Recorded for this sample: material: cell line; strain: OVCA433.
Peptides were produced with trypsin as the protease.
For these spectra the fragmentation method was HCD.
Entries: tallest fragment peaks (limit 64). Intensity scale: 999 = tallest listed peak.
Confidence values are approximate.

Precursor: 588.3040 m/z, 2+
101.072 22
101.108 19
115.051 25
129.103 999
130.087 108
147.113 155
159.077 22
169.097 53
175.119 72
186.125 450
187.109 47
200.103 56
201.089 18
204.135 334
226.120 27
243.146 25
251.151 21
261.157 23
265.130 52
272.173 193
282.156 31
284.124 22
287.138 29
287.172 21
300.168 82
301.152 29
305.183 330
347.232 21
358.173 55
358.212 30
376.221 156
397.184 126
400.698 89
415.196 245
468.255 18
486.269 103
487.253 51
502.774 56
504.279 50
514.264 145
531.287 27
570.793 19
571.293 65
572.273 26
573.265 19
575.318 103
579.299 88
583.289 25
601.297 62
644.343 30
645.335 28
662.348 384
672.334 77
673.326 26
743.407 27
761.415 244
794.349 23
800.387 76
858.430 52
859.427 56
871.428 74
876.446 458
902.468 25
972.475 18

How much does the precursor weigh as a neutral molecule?
In daltons, 1174.593, from (m/z − 1.00728) × 2.

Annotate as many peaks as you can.
y1 +K (147.11) | y2 +G (204.14) | y3 +T (305.18) | y4 +A (376.22) | y5 +Q (504.28) | y6 +A (575.32) | y7 +S (662.35) | y8 +V (761.42) | y9 +D (876.45) | y10^2 +K (502.77) | y11^2 +G (531.29) | b2 +GG (115.05) | b4 +GK (300.17) | b5 +D (415.20) | b6 +V (514.26) | b7 +S (601.30) | b7^2 (301.15) | b8 +A (672.33) | b9 +Q (800.39) | b9^2 (400.70) | b10 +A (871.43) | b11 +T (972.48) | y1-H2O (129.10) | y1-NH3 (130.09) | y2-H2O (186.13) | y2-NH3 (187.11) | y3-H2O (287.17) | y4-H2O (358.21) | y5-H2O (486.27) | y5-NH3 (487.25) | y7-H2O (644.34) | y8-H2O (743.41) | y9-H2O (858.43) | y9-NH3 (859.43) | b4-H2O (282.16) | b5-H2O (397.18) | b7-H2O (583.29) | a4 (272.17) | p-H2O^2 (579.30) | int SA (159.08) | int AQ (200.10) | int GGK (243.15) | int SAQ (287.14) | int GGKD (358.17) | immonium Q (101.07) | immonium K (101.11)

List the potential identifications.
1. GGGKDVSAQATGK [very likely, 90%]